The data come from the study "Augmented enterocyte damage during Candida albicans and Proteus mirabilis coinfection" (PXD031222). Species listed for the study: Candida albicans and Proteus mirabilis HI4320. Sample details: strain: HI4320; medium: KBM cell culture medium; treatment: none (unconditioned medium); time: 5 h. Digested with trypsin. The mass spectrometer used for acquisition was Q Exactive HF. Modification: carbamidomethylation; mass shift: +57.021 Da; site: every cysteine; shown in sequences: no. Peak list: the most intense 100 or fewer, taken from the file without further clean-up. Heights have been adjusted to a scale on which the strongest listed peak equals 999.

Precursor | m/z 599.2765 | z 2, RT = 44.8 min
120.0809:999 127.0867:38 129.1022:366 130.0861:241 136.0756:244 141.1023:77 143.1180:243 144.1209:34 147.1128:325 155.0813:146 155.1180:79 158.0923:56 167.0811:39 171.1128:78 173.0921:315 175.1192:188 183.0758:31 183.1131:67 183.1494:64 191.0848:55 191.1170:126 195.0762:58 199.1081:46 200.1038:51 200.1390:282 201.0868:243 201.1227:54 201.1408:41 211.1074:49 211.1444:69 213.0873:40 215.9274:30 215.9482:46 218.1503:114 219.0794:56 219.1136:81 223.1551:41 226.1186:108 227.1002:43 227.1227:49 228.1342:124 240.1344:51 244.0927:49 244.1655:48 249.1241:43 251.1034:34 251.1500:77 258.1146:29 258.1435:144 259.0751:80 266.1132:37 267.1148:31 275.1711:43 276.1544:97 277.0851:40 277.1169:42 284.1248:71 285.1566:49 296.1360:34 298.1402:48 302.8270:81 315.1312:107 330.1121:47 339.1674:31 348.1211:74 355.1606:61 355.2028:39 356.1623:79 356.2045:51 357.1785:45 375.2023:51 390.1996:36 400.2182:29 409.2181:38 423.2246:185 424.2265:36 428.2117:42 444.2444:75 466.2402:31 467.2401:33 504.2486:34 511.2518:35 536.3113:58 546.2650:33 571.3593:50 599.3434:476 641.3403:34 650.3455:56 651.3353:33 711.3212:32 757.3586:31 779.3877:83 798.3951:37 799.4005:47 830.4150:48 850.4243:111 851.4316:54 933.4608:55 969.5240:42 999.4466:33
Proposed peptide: AEM[Oxidation]AENLFEK (high)
Calculated monoisotopic mass: 1196.5383 Da
Intensity explained: 44%
Backbone bonds with an ion: 8 of 9
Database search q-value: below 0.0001
Species: Proteus mirabilis
Neutral mass: 1196.538 Da
Order not shown by the fragments: A1-E2
Matched peaks:
ion	m/z
imm(F)	120.0809
y1-H2O	129.1022
y1-NH3	130.0861
y1	147.1128
a2	173.0921
b2-H2O	183.0758
b2	201.0868
y2-H2O	258.1435
y2	276.1544
b3-CH4SO	284.1248
internal AEN	315.1312
b3-H2O	330.1121
internal ENL-H2O	339.1674
b3	348.1211
b4-CH4SO	355.1606
internal ENL	357.1785
internal NLF	375.2023
y6++	390.1996
y3	423.2246
y3 13C	424.2265
internal AENL	428.2117
y4	536.3113
y5	650.3455
y6	779.3877
y7	850.4243
y7 13C	851.4316
y8-CH4SO	933.4608